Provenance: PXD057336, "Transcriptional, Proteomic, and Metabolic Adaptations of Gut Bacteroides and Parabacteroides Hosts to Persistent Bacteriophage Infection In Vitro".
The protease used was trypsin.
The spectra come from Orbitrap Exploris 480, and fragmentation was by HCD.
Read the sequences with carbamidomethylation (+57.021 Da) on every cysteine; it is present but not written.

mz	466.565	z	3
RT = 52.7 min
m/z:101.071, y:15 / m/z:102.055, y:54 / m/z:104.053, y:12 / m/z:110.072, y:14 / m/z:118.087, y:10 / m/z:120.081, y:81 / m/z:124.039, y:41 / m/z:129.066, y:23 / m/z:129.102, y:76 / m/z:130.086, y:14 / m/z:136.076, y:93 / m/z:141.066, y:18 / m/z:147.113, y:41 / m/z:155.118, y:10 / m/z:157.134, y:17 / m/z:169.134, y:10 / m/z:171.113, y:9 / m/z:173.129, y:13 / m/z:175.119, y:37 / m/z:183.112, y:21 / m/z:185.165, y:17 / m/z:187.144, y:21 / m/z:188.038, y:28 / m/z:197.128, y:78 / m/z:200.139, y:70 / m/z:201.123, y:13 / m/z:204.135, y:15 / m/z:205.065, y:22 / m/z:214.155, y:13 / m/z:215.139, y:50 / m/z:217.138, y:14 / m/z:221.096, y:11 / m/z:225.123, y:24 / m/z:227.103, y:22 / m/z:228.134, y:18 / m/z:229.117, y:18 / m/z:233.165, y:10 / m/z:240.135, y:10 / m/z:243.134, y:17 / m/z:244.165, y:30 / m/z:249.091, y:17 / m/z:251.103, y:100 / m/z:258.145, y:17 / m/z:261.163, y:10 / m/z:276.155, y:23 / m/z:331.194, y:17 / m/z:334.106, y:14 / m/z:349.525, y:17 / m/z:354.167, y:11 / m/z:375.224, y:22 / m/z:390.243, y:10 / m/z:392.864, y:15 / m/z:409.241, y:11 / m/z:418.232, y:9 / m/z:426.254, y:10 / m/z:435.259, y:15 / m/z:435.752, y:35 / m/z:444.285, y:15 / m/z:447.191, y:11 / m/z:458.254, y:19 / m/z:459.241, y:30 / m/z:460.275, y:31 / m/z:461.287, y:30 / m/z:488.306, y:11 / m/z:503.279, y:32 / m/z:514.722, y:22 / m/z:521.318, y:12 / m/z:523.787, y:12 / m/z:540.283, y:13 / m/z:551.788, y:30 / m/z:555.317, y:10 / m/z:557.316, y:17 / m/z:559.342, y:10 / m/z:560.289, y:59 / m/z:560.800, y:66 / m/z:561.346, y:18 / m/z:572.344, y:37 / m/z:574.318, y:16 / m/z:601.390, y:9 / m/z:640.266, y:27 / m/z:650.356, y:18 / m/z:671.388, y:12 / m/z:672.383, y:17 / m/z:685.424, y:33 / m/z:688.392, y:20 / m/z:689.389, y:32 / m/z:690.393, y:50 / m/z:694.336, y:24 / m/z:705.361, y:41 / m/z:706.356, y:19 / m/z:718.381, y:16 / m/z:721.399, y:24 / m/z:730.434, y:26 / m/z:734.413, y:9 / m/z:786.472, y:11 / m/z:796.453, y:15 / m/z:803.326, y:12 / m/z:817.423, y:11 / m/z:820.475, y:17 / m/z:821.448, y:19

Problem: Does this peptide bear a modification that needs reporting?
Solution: Modifications to report: none.

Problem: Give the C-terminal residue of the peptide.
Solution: Arginine [R].

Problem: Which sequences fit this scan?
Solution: {"DYNSTFIPERR": "high"}

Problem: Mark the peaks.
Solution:
251.103: a2
136.076: imm Y
120.081: imm F
102.055: imm E
175.119: y1
503.279: y8^2
551.788: y9-NH3^2
557.316: y4
540.283: y4-NH3
409.241: y6^2
Probably mixed in: M[Oxidation]TIQLSPK, charge 2, m/z 467.26; its peaks: y1 147.113, y2 244.165, b2 249.091, y4 444.285, y5 572.344, y6 685.424, y7 786.472